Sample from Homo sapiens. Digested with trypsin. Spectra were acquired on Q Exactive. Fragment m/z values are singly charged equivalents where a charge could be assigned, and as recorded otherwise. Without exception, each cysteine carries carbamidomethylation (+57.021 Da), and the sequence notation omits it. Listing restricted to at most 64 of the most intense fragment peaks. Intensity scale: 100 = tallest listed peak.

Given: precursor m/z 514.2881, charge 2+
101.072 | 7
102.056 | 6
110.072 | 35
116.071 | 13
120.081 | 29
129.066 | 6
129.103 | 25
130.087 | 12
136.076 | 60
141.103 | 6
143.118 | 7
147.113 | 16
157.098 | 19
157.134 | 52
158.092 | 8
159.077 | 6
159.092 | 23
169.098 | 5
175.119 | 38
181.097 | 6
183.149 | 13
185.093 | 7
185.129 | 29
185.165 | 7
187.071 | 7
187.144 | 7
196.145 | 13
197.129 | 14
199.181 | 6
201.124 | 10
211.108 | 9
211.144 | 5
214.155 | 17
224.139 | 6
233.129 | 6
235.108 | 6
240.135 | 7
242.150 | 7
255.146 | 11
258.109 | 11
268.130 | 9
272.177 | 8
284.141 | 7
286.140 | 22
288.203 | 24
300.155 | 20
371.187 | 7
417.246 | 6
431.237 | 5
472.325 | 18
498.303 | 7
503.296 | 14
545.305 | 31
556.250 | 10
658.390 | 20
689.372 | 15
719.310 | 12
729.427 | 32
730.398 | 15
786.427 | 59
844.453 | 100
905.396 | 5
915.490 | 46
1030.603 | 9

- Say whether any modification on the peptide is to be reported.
  No, nothing to report.

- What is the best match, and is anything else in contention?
  QLPWVQTR
ID confidence: confident, 98%
Close rivals: none in contention

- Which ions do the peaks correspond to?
  101.072 = a_1, 158.092 = y_1-NH3, 159.092 = imm(W), 175.119 = y_1, 214.155 = a_2, 224.139 = b_2-H2O, 242.150 = b_2, 503.296 = y_4, 689.372 = y_5, 786.427 = y_6

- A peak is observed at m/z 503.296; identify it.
  The peak at m/z 503.296 is the ion y_4, which here means the last 4 residues (VQTR), charge 1+.

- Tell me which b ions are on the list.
  b2.

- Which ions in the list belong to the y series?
  y1, y4, y5 and y6.